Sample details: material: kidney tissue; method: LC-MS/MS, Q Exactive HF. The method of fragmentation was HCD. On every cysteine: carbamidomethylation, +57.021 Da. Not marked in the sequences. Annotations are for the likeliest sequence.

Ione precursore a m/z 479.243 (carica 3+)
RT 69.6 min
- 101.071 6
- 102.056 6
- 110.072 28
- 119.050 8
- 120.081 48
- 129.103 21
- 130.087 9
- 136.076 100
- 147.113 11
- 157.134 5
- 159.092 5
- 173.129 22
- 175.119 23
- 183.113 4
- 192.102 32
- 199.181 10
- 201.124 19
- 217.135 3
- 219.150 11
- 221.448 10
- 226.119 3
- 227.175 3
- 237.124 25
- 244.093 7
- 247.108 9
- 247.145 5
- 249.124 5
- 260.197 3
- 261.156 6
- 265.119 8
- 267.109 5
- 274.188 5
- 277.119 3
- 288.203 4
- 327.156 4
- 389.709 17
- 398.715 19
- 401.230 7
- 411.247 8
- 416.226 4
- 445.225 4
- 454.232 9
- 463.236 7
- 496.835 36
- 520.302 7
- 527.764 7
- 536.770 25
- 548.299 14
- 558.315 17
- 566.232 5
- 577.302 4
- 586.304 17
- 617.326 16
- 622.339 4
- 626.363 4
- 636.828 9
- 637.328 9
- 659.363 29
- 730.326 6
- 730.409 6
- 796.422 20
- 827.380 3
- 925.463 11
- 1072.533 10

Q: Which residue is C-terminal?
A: Arginine, written R.

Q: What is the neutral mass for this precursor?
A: Result 1434.707 Da; calc: (m/z − 1.00728) × 3.

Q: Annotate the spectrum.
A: {"102.06": "imm. E", "110.07": "imm. H", "120.08": "imm. F", "136.08": "imm. Y", "173.13": "int(TV-CO)", "175.12": "y1", "183.11": "int(TV-H2O)", "201.12": "int(TV)", "219.15": "int(VF-CO)", "237.12": "a2", "247.11": "b2-H2O", "247.15": "int(VF)", "249.12": "int(TF)", "265.12": "b2", "267.11": "int(EH)", "274.19": "y2", "277.12": "int(FE)", "389.71": "y6-H2O^2", "398.72": "y6^2", "411.25": "y3", "454.23": "y7-H2O^2", "463.24": "y7^2", "527.76": "y8-H2O^2", "536.77": "y8^2", "558.32": "y4", "577.30": "y9-H2O^2", "586.30": "y9^2", "636.83": "y10^2", "637.33": "y10^2 M+1", "659.36": "y5", "796.42": "y6", "925.46": "y7", "1072.53": "y8"}

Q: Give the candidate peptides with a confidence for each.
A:
1. YTVFEHTFHVR (0.99)